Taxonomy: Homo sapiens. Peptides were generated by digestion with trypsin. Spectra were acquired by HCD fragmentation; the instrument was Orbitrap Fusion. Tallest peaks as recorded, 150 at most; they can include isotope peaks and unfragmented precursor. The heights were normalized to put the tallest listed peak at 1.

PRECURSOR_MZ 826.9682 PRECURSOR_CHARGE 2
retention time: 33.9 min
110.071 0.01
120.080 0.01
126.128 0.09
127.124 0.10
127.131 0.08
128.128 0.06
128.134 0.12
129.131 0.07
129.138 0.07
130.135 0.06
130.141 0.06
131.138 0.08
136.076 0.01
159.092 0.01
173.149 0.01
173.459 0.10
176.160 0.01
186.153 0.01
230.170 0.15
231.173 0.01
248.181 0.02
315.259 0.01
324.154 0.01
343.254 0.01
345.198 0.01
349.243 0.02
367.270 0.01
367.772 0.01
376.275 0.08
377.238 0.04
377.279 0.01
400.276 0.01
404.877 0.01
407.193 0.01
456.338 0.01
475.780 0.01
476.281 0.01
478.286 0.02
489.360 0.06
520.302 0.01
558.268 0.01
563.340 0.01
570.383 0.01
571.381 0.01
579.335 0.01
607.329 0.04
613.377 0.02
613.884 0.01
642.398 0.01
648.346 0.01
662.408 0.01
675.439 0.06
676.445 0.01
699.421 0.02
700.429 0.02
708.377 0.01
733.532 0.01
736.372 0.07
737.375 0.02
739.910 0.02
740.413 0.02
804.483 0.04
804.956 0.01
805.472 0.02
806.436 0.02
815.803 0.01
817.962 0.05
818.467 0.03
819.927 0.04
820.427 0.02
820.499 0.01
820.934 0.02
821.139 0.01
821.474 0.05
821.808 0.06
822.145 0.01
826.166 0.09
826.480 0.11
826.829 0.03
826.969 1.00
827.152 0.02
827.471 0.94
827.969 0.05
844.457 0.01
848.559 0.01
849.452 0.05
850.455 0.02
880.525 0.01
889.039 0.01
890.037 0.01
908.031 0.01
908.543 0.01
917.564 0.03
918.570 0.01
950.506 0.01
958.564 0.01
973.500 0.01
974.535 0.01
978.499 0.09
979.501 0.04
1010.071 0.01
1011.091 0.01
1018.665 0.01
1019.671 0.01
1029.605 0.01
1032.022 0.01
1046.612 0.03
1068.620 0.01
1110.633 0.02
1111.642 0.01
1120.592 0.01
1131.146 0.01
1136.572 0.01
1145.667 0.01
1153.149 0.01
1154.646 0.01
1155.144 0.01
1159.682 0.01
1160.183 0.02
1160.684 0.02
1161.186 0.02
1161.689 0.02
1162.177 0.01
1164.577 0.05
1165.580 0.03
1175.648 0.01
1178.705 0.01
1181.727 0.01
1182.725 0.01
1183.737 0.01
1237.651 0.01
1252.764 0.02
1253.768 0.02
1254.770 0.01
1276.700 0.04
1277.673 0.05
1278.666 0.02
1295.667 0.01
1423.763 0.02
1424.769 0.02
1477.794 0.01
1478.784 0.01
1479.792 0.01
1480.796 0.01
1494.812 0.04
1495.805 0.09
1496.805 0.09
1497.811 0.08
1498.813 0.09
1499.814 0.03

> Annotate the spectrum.
376.275 -> y1; 489.360 -> y2; 675.439 -> y3; 804.483 -> y4; 917.564 -> y5; 1046.612 -> y6; 1175.648 -> y7; 1276.700 -> y8; 377.238 -> b1; 478.286 -> b2; 607.329 -> b3; 736.372 -> b4; 849.452 -> b5; 978.499 -> b6; 1164.577 -> b7; 1277.673 -> b8; 349.243 -> a1; 579.335 -> a3; 708.377 -> a4; 950.506 -> a6; 817.962 -> p-H2O 2+; 826.969 -> p 2+; 120.080 -> F immonium; 159.092 -> W immonium; 230.170 -> tag ion; 126.128 -> reporter ion; 127.124 -> reporter ion; 127.131 -> reporter ion; 128.128 -> reporter ion; 128.134 -> reporter ion; 129.131 -> reporter ion; 129.138 -> reporter ion; 130.135 -> reporter ion; 130.141 -> reporter ion; 131.138 -> reporter ion; 231.173 -> tag ion 13C; 377.279 -> y1 13C; 676.445 -> y3 13C; 737.375 -> b4 13C; 818.467 -> p-H2O 2+ 13C; 827.471 -> p 2+ 13C; 827.969 -> p 2+ 13C2; 850.455 -> b5 13C; 918.570 -> y5 13C; 979.501 -> b6 13C; 1165.580 -> b7 13C; 1278.666 -> b8 13C

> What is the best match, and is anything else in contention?
[+229.1629]-FTEEIEWLK[+229.1629]
Posterior probability: 99%
Next best: none found

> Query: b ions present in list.
b1, b2, b3, b4, b5, b6, b7 and b8.

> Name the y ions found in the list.
y1, y2, y3, y4, y5, y6, y7 and y8.

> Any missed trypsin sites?
Missed cleavages: none.

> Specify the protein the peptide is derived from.
Ropporin-1A (ROPN1, Q9HAT0), residues 113 to 121 (not unique: other genes encoding it, 1).